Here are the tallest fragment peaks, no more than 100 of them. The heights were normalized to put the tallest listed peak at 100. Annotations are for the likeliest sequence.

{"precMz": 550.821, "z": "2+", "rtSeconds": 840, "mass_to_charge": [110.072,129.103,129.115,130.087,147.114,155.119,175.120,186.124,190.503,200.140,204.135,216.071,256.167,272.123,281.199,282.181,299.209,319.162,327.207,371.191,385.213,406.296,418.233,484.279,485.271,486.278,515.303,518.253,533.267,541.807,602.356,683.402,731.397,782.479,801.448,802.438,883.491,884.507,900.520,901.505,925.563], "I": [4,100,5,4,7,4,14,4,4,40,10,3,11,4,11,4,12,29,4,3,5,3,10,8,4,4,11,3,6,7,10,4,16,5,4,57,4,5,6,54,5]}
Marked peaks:
m/z 147.114: y1 +K
m/z 204.135: y2 +G
m/z 319.162: y3 +N[+0.9840]
m/z 418.233: y4 +V
m/z 602.356: y6 +AL
m/z 731.397: y7 +E
m/z 802.438: y8 +A
m/z 901.505: y9 +V
m/z 515.303: y10²⁺ +K
m/z 200.140: b2 +AK
m/z 299.209: b3 +V
m/z 782.479: b8
m/z 129.103: y1-H2O
m/z 130.087: y1-NH3
m/z 186.124: y2-H2O
m/z 883.491: y9-H2O
m/z 281.199: b3-H2O
m/z 282.181: b3-NH3
m/z 272.123: int AEA
m/z 385.213: int AEAL
Peptide matches:
1. AKVAEALVN[+0.9840]GK (99%)
PTMs: deamidation on N9
Matched intensity: 78%
Source protein: UPF0251 protein SAMN02745219_01049 (SAMN02745219_01049, A0A1M6DY21)
Residues: 75-85
Order taken from the database: A6-L7

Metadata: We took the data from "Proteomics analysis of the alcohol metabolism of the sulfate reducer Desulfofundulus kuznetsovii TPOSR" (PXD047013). The sample was taken from Desulfofundulus sp. TPOSR. Sample details: strain: TPOSR (DSM 110707); genome: GCF_011393055.1; material: cells; treatment: lactate (20 mM) as electron donor; time: mid-exponential phase. The proteins had been digested by trypsin. MS/MS on Orbitrap Exploris 480, fragmentation by HCD.